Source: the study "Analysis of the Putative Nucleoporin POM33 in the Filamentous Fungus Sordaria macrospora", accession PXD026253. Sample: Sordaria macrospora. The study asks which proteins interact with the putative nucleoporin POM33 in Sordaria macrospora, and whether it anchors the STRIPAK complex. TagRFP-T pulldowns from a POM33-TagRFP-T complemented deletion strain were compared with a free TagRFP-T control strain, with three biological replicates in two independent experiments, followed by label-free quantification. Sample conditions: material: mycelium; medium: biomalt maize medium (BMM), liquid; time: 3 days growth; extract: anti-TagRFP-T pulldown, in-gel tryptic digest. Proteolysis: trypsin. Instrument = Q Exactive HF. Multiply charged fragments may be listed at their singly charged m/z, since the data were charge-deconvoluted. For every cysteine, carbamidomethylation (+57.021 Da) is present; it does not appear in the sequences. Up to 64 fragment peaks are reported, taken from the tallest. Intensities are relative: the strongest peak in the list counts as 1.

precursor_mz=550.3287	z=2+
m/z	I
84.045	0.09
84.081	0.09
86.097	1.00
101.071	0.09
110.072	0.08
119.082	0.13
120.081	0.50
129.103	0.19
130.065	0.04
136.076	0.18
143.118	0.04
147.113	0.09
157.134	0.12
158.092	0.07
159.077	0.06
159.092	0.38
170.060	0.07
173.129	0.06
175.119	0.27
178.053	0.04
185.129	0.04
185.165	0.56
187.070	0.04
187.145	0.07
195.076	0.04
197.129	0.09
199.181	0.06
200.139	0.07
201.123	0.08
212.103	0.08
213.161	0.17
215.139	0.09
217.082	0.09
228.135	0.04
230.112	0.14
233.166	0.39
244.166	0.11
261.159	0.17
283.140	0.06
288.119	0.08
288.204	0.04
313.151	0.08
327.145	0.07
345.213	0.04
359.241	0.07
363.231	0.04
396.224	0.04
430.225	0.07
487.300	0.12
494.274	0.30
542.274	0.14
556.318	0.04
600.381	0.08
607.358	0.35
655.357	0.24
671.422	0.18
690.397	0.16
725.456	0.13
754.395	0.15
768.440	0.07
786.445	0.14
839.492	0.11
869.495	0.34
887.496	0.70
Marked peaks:
| m/z | ion |
|---|---|
| 175.119 | y1 +R |
| 288.204 | y2 +I |
| 359.241 | y3 +A |
| 487.300 | y4 +Q |
| 600.381 | y5 +I |
| 671.422 | y6 +A |
| 786.445 | y7 +D |
| 887.496 | y8 +T |
| 213.161 | b2 +LV |
| 158.092 | y1-NH3 |
| 768.440 | y7-H2O |
| 869.495 | y8-H2O |
| 185.165 | a2 |
| 288.119 | internal TDA |
| 84.045 | imm(Q-NH3) |
| 86.097 | imm(L/I) |
| 101.071 | imm(Q) |
Ranking:
1. LVTDAIQAIR [firm]
Mods: none
Chemical formula: C48H86N14O15
Precursor mass error: +2.9 ppm
Share of listed intensity explained: 42%
Cleavages seen: 8 of 9
Protein: Clp R domain-containing protein (SMACR_08097, A0A8S8ZQW4)
Protein positions: 151-160
Organism: Sordaria macrospora